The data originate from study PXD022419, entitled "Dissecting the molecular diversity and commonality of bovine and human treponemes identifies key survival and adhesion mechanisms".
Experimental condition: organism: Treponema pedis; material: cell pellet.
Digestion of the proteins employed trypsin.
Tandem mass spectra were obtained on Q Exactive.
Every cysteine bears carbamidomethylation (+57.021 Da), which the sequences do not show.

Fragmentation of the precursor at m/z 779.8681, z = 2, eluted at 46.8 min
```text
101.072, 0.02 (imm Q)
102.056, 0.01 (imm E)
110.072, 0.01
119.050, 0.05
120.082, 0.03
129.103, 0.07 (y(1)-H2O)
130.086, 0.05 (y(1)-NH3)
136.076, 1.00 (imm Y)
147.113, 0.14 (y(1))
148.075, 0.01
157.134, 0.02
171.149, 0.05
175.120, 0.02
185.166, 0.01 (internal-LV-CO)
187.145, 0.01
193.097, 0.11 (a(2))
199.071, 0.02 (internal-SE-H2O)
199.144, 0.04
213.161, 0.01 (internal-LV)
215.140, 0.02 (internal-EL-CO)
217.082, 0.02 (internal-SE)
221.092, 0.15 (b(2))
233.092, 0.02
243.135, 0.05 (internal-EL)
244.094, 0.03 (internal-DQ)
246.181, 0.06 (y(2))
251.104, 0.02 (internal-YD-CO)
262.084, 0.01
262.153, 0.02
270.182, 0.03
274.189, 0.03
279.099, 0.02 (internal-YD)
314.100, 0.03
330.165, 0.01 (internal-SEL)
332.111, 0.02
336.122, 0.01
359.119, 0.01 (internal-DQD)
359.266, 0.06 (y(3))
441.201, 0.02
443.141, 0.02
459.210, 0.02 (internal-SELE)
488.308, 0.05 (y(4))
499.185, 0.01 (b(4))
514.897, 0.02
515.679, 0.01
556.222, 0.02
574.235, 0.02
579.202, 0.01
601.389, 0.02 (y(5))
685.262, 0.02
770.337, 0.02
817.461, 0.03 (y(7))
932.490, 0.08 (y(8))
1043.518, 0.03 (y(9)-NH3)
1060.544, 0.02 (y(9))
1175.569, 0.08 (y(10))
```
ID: YGYDQDSELELVK
How sure: 0.99
PTMs: none; Chemical formula: C69H103N15O26; Precursor mass error: +1.1 ppm; Share of listed intensity explained: 80%; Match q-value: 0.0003; Protein match: Formate--tetrahydrofolate ligase (fhs, S6A2T9); Residues: 340-352; Neutral mass: 1557.722 Da